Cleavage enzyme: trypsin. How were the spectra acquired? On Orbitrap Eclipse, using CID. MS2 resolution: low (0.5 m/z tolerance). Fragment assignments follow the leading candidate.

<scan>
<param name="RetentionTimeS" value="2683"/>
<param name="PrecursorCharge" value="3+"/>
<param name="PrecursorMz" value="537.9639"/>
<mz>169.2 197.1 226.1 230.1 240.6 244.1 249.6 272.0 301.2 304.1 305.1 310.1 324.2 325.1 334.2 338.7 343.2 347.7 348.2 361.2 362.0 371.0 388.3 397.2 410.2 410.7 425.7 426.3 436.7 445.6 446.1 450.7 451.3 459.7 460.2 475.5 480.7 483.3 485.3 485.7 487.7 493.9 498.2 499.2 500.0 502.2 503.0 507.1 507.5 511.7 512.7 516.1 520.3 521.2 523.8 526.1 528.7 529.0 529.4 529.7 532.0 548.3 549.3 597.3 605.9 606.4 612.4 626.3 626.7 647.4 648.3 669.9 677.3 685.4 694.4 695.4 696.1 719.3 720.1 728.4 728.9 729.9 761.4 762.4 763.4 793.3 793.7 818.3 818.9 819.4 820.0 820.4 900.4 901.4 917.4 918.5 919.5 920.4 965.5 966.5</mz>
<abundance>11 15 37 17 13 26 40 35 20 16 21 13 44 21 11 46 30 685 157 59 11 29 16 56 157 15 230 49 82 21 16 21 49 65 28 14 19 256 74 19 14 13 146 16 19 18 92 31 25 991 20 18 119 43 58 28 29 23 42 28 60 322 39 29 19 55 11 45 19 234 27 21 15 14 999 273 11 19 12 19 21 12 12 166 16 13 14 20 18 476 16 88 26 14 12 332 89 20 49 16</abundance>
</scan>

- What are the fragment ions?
  361.2: y(3) +SVR, 498.2: y(4) +H, 597.3: y(5) +V, 694.4: y(6) +P, 347.7: y(6)^2+, 397.2: y(7)^2+ +V, 425.7: y(8)^2+ +G, 965.5: y(9) +D, 483.3: y(9)^2+, 548.3: b(3) +[TMTpro]-GAD, 647.4: b(4) +V, 762.4: b(5) +D, 819.4: b(6) +G, 410.2: b(6)^2+, 918.5: b(7) +V, 669.9: b(11)^2+, 343.2: y(3)-18, 900.4: b(7)-18, 520.3: a(3), 499.2: y(4) M+1, 549.3: b(3) M+1, 648.3: b(4) M+1, 695.4: y(6) M+1, 763.4: b(5) M+1, 901.4: b(7)-18 M+1, 919.5: b(7) M+1, 966.5: y(9) M+1

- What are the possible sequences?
  [TMTpro]-GADVDGVPVHSVR, 99%

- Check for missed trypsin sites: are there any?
  No.

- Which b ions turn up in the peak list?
  b3, b4, b5, b6, b7 and b11.

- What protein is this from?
  4-hydroxy-tetrahydrodipicolinate reductase (dapB, A0A291QHG9), residues 179 to 191.

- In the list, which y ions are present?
  y3, y4, y5, y6, y7, y8 and y9.